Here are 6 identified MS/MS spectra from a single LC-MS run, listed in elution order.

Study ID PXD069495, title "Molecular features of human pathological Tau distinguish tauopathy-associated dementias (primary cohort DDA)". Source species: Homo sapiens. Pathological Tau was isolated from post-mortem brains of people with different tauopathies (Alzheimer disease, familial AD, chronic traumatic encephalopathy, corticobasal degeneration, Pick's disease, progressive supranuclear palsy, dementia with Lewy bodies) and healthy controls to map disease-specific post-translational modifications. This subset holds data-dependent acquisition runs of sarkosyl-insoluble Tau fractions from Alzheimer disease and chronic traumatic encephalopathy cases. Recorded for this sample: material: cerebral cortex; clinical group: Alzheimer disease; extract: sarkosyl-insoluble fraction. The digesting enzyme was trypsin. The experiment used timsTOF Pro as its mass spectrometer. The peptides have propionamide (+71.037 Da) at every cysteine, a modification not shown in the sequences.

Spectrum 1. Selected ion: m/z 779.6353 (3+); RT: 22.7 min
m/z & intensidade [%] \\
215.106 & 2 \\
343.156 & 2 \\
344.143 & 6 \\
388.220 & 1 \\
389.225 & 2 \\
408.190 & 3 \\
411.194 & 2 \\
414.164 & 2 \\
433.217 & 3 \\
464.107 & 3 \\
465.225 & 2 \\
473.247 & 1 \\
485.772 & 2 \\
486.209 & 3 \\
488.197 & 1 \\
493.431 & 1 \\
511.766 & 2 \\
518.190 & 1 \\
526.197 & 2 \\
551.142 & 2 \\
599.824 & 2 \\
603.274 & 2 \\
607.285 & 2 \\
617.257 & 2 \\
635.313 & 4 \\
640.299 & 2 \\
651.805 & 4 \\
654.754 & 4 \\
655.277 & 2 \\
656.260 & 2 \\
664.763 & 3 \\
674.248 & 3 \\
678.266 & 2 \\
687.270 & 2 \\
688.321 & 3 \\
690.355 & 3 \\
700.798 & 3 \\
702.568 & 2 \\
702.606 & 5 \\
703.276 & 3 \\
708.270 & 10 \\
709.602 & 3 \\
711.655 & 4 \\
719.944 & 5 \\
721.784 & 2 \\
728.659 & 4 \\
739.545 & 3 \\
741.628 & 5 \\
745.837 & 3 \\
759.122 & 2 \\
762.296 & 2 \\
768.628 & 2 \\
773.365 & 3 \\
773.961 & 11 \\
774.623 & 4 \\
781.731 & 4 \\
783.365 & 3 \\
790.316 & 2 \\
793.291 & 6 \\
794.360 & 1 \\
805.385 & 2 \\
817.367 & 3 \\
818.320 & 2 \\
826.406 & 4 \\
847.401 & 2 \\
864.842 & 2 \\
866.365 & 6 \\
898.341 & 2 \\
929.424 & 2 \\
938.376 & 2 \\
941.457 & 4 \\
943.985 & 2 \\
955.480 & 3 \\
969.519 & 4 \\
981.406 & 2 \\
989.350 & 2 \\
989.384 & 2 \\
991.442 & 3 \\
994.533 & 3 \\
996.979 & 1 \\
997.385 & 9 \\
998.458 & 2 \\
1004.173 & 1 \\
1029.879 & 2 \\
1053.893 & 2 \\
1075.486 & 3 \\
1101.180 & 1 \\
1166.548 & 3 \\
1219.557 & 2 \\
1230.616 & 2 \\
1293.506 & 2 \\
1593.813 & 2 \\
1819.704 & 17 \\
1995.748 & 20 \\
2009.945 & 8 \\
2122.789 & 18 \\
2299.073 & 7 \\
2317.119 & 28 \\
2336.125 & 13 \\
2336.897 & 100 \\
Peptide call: DVECGEGHFCHDNQTCCR
Conf.: strong
Molecular formula: C91H137N31O34S4
Species: Homo sapiens
Order taken from the database: D1-V2, G5-H8, F9-H11, Q14-R18
Peak annotations:
- 215.106: b2
- 344.143: b3
- 518.190: b4
- 708.270: y16^3+
- 773.961: precursor-NH3^3+
- 793.291: b13^2+
- 866.365: y6
- 898.341: b8
- 981.406: y7
- 997.385: y15^2+
- 1819.704: y14
- 2122.789: y16
- 2336.897: precursor

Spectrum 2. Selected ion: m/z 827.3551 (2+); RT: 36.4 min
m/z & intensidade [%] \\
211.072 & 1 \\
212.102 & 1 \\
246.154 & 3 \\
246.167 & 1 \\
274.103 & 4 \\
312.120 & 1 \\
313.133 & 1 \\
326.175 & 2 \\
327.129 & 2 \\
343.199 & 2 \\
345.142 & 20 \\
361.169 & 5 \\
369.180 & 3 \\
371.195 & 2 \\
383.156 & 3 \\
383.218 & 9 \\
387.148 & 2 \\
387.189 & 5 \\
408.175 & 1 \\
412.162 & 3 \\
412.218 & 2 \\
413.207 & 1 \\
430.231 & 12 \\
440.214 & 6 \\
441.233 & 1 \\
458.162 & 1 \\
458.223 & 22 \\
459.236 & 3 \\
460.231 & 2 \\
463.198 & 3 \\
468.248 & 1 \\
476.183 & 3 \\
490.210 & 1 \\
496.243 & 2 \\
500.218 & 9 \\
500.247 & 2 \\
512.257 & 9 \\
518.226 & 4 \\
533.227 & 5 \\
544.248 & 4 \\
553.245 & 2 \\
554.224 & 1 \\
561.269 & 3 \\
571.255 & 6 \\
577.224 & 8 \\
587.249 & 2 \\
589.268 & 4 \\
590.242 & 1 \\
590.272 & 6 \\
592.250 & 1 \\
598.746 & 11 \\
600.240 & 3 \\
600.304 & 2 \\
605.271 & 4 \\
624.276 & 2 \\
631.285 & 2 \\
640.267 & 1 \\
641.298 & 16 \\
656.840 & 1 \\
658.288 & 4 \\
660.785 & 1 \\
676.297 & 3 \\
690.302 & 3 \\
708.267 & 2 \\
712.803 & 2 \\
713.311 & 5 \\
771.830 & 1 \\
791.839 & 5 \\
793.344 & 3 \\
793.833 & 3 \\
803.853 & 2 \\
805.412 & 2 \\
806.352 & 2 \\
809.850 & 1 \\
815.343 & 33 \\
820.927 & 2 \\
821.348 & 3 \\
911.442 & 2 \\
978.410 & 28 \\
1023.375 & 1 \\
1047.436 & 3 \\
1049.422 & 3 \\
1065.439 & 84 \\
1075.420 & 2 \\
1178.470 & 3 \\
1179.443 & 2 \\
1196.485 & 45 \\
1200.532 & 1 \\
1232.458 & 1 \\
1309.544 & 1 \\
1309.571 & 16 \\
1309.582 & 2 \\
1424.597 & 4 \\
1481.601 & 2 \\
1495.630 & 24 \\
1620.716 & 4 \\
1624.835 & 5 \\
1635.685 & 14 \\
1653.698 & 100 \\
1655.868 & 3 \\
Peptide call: ASADLMSYCEEHAR
Conf.: very strong
Molecular formula: C67H104N20O25S2
Species: Homo sapiens
Order taken from the database: A13-R14
Peak annotations:
- 212.102: b3-H2O
- 246.154: y2
- 274.103: SAD internal
- 327.129: b4-H2O
- 345.142: b4
- 383.218: y3
- 387.189: SADL internal
- 430.231: a5
- 440.214: b5-H2O
- 458.223: b5
- 512.257: y4
- 533.227: y8^2+
- 561.269: a6
- 571.255: b6-H2O
- 589.268: b6
- 590.242: y9-NH3^2+
- 598.746: y9^2+
- 624.276: y5-NH3
- 641.298: y5
- 658.288: b7-H2O
- 676.297: b7
- 712.803: y11^2+
- 791.839: y13^2+
- 815.343: y6
- 821.348: b8-H2O
- 978.410: y7
- 1047.436: y8-H2O
- 1065.439: y8
- 1178.470: y9-H2O
- 1179.443: y9-NH3
- 1196.485: y9
- 1309.571: y10
- 1424.597: y11
- 1495.630: y12
- 1653.698: precursor

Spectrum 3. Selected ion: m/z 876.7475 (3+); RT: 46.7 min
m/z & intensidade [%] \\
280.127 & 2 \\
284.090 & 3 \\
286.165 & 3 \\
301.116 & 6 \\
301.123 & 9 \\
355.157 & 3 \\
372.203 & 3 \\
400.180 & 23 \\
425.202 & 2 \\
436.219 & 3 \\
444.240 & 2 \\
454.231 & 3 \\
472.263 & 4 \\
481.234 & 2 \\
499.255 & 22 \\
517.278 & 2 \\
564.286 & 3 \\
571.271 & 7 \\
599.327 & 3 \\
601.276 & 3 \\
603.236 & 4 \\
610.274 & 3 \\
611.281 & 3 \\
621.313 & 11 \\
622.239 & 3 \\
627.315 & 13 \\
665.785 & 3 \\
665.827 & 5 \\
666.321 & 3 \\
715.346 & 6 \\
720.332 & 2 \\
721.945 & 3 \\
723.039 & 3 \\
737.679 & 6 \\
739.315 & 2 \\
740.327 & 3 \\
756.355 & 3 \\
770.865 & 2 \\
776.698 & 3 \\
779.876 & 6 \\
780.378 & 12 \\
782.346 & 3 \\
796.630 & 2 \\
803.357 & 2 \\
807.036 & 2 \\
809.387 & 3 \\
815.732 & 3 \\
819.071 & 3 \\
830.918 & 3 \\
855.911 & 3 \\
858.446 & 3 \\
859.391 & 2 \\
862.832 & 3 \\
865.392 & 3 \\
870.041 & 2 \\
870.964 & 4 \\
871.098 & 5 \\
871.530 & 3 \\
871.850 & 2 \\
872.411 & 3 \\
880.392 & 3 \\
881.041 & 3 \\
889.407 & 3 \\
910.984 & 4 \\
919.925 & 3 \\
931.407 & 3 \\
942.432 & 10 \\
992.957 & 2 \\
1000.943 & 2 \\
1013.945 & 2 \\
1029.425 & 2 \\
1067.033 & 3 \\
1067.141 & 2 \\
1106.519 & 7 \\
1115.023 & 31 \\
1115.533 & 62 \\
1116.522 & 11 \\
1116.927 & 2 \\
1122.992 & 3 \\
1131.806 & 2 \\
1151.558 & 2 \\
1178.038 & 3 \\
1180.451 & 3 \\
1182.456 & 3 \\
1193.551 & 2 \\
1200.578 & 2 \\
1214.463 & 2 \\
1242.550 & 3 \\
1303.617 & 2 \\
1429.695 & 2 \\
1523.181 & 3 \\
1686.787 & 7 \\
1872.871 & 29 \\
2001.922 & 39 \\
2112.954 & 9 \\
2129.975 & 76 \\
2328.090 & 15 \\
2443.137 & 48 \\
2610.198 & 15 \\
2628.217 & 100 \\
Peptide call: GQDVVQEWQETSPTREEPAGEQK
Conf.: strong
Molecular formula: C110H170N32O43
Species: Homo sapiens
Order taken from the database: G1-Q2, T11-S12, P13-K23
Peak annotations:
- 284.090: b3-NH3
- 301.116: b3
- 400.180: b4
- 481.234: b5-H2O
- 499.255: b5
- 610.274: b6-NH3
- 621.313: y11^2+
- 627.315: b6
- 715.346: y13^2+
- 739.315: b7-NH3
- 756.355: b7
- 770.865: y14-H2O^2+
- 779.876: y14^2+
- 942.432: b8
- 992.957: y17-NH3^2+
- 1106.519: y19-NH3^2+
- 1115.023: y19^2+
- 1115.533: y19^2+ iso1
- 1429.695: y13
- 1686.787: y15
- 1872.871: y16
- 2001.922: y17
- 2112.954: y18-NH3
- 2129.975: y18
- 2328.090: y20
- 2443.137: y21
- 2628.217: precursor

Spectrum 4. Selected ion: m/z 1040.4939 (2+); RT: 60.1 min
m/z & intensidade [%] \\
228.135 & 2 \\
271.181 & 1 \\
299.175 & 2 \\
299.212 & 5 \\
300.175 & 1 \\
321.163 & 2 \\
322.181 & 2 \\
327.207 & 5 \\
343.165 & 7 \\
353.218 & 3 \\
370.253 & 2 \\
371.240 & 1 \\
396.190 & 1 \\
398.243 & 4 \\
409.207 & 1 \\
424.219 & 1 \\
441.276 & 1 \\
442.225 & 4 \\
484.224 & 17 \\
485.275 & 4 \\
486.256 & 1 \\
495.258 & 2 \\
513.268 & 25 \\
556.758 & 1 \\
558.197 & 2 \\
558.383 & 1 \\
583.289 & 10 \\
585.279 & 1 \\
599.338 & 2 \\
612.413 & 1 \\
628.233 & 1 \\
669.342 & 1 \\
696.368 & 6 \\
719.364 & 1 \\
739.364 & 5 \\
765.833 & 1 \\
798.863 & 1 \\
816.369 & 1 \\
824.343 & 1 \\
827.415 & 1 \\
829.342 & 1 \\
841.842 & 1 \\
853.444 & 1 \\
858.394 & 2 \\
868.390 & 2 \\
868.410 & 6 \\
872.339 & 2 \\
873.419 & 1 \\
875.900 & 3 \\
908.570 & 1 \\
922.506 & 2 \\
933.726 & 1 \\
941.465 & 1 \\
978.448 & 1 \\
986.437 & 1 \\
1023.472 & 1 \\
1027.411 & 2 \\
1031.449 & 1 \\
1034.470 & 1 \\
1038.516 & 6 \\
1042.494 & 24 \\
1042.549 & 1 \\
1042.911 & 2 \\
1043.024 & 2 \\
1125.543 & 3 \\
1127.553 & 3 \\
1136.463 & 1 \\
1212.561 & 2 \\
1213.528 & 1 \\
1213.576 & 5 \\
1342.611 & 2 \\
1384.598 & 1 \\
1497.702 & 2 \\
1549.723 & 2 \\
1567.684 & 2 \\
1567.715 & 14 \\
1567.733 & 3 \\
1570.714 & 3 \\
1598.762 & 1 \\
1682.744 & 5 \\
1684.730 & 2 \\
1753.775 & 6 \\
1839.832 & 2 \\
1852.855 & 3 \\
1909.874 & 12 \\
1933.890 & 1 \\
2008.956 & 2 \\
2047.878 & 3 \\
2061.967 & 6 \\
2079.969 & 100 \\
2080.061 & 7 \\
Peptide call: AVGVADPEESSPNMIVYCK
Conf.: very strong
Molecular formula: C89H142N22O31S2
Species: Homo sapiens
Order taken from the database: P7-E8
Peak annotations:
- 228.135: b3
- 321.163: y2
- 327.207: b4
- 343.165: GVAD internal
- 398.243: b5
- 484.224: y3
- 485.275: a6
- 495.258: b6-H2O
- 513.268: b6
- 583.289: y4
- 696.368: y5
- 739.364: b8
- 827.415: y6
- 868.390: y15-H2O^2+
- 868.410: b9
- 941.465: y7
- 1038.516: y8
- 1125.543: y9
- 1212.561: y10
- 1384.598: b14
- 1497.702: b15
- 1549.723: y13-H2O
- 1567.715: y13
- 1682.744: y14
- 1753.775: y15
- 1852.855: y16
- 1909.874: y17
- 1933.890: b18
- 2008.956: y18
- 2079.969: precursor

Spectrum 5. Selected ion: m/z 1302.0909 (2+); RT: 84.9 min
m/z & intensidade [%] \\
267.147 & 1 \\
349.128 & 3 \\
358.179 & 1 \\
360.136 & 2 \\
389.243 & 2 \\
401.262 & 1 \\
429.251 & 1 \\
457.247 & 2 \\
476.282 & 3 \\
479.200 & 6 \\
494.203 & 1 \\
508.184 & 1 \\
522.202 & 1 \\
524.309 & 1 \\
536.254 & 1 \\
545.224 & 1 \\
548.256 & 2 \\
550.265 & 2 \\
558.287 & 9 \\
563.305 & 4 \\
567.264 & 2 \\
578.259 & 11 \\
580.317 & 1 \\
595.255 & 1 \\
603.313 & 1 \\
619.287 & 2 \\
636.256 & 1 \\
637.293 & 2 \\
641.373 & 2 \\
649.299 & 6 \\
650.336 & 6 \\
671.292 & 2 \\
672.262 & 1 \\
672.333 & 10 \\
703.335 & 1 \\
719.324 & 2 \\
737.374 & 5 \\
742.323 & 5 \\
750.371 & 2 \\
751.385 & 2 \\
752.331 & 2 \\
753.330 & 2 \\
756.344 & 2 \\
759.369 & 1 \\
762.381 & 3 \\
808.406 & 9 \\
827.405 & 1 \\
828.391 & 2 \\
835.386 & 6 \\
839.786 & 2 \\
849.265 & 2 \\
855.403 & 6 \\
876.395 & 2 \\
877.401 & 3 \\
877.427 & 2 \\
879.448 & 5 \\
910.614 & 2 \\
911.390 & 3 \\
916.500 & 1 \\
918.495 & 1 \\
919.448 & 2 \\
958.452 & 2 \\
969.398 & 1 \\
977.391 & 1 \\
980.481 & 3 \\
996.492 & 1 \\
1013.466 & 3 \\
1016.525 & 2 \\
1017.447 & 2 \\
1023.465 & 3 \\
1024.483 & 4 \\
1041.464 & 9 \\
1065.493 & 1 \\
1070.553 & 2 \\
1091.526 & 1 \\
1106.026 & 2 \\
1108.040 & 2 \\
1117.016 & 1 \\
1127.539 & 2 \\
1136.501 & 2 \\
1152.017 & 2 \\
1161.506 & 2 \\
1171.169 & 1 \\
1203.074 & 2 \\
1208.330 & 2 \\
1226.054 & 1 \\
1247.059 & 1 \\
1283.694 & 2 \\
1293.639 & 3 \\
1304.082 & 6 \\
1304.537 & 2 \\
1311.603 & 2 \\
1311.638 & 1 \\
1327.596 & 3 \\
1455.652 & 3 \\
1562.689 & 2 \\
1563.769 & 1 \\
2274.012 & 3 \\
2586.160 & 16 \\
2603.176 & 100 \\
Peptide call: FFTCTAIGEPESIDWYNPQGEK
Conf.: strong
Molecular formula: C118H167N27O38S
Species: Homo sapiens
Order taken from the database: F1-T5, G8-E9, P10-I13, D14-W15, P18-K22
Peak annotations:
- 267.147: a2
- 558.287: y5
- 671.292: b5
- 672.333: y6
- 742.323: b6
- 827.405: a7
- 835.386: y7
- 855.403: b7
- 958.452: y17-NH3^2+
- 1023.465: b9-H2O
- 1041.464: b9
- 1136.501: y9
- 1562.689: y13
- 2603.176: precursor

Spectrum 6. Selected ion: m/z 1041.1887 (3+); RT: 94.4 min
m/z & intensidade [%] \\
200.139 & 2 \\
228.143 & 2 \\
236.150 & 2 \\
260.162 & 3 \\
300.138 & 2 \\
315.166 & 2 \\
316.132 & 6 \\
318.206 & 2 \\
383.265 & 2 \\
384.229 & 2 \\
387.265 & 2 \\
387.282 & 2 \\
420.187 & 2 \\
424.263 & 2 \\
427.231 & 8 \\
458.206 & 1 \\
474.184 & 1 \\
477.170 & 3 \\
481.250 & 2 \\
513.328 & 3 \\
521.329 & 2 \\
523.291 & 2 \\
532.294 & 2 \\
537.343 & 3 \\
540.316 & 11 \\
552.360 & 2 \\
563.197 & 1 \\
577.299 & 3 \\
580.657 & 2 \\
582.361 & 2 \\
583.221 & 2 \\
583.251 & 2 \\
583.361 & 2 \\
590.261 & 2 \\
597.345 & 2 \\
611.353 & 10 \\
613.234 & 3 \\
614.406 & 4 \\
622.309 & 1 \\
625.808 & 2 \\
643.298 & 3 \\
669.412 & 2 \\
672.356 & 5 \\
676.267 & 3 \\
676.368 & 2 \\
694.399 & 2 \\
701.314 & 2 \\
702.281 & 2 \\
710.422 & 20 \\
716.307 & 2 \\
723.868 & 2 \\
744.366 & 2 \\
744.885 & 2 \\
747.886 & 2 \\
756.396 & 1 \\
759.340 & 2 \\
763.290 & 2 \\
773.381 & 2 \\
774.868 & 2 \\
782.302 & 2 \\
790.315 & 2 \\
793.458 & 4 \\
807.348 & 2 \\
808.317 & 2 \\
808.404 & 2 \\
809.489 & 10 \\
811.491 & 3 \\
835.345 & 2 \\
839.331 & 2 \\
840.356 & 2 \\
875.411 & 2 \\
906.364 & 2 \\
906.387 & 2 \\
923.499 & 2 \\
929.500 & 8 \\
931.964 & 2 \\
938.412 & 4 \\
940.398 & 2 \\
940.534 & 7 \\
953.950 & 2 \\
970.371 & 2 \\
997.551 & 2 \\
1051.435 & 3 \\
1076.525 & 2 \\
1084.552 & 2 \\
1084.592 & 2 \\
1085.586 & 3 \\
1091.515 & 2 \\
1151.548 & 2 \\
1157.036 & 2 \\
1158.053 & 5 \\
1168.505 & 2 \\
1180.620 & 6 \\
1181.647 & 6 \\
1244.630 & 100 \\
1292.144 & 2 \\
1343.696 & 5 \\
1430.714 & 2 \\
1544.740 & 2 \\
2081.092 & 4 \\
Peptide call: NIAQIAVVMGSCTAGGAYVPAM(+15.99)ADENIIVR
Conf.: very strong
Molecular formula: C133H221N37O43S3
Species: Homo sapiens
Order taken from the database: N1-Q4, C12-A14, A17-Y18, P20-A21, A23-E25, N26-I27, I28-R30
Peak annotations:
- 200.139: a2
- 316.132: PAM(+15.99) internal
- 383.265: IAVV internal
- 387.265: y3
- 427.231: b4
- 523.291: b5-NH3
- 540.316: b5
- 583.361: a6
- 611.353: b6
- 614.406: y5
- 672.356: y12^2+
- 710.422: b7
- 744.885: y13-H2O^2+
- 809.489: b8
- 923.499: b9-NH3
- 929.500: y8
- 940.534: b9
- 997.551: b10
- 1076.525: y9
- 1084.592: b11
- 1091.515: y21^2+
- 1157.036: y22^2+
- 1244.630: y11
- 1343.696: y12
- 1430.714: b14
- 1544.740: b16